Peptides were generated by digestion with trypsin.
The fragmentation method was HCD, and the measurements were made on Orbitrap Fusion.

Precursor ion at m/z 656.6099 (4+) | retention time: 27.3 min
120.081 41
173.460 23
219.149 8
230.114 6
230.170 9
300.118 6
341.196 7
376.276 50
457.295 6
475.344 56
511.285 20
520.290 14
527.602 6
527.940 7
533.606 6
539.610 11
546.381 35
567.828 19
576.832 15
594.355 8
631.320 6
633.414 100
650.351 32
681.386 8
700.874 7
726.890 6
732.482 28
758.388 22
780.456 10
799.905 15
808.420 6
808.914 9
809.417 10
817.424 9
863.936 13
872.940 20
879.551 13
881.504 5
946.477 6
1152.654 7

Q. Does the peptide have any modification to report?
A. The answer is yes: a TMT 6/10/11-plex tag on the N-terminus, oxidation on M10 and a TMT 6/10/11-plex tag on K20.

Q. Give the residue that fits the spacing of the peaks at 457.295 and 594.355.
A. Gap 137.060: histidine (H), residue mass 137.059.

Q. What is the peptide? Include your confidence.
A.
#1 (tmt)-NLHSVTGTLM(ox)TDTQFVSAVK(tmt)	firm

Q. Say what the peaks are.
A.
120.081 → Imm-F
230.114 → int TQ
230.170 → intact tag
341.196 → b4^2
376.276 → y1
457.295 → b2
475.344 → y2
511.285 → b8-H2O^2
520.290 → b8^2
546.381 → y3
567.828 → b9-H2O^2
576.832 → b9^2
594.355 → b3
633.414 → y4
650.351 → b10^2
681.386 → b4
700.874 → b11^2
732.482 → y5
758.388 → b12^2
780.456 → b5
799.905 → b13-H2O^2
808.914 → b13^2
809.417 → b13^2+i
863.936 → b14-H2O^2
872.940 → b14^2
879.551 → y6
881.504 → b6
946.477 → b15^2
1152.654 → b9

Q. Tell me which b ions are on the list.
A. b2, b3, b4, b5, b6, b8, b9, b10, b11, b12, b13, b14 and b15.

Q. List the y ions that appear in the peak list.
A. y1, y2, y3, y4, y5 and y6.